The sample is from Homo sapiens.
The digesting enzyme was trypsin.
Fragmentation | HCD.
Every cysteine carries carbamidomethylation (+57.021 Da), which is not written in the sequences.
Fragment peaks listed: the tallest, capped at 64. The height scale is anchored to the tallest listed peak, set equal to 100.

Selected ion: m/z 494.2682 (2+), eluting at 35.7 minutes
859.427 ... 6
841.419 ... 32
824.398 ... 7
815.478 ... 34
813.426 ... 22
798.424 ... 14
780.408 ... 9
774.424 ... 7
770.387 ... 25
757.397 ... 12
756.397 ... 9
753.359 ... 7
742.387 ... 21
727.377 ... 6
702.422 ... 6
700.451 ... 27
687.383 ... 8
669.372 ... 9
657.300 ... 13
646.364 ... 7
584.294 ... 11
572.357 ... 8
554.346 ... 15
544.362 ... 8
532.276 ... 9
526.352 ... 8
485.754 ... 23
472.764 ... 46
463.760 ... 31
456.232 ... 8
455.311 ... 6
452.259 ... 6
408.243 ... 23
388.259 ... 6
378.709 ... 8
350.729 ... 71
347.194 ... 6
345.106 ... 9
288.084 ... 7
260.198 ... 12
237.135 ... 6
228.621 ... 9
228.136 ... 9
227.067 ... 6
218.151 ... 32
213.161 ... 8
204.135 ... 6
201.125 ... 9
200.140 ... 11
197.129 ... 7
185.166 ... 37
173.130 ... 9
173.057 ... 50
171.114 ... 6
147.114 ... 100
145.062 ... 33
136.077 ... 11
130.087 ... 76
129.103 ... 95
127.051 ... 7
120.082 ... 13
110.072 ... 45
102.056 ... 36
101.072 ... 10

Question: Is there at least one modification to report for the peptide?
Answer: Yes, list carbamylation on the N-terminus.

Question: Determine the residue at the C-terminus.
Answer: K (lysine).

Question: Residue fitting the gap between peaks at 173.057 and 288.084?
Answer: With a residue mass of 115.027, aspartate (D) matches the gap of 115.027.

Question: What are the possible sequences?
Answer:
1. [Carbamyl]-EDGVRGLAK: confident, 99%

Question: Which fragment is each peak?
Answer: 147.11: y1, 129.10: y1-H2O, 130.09: y1-NH3, 350.73: y7²⁺, 173.06: b1, 102.06: immonium E, 815.48: y8, 145.06: a1, 218.15: y2, 841.42: b8, 700.45: y7, 770.39: b7, 485.75: p-NH3²⁺, 408.24: y8²⁺, 813.43: a8, 742.39: a7, 657.30: b6, 200.14: y2-H2O, 345.11: b3, 201.13: y2-NH3, 544.36: y5, 288.08: b2, 753.36: b7-NH3, 824.40: b8-NH3, 388.26: y4, 171.11: int. GL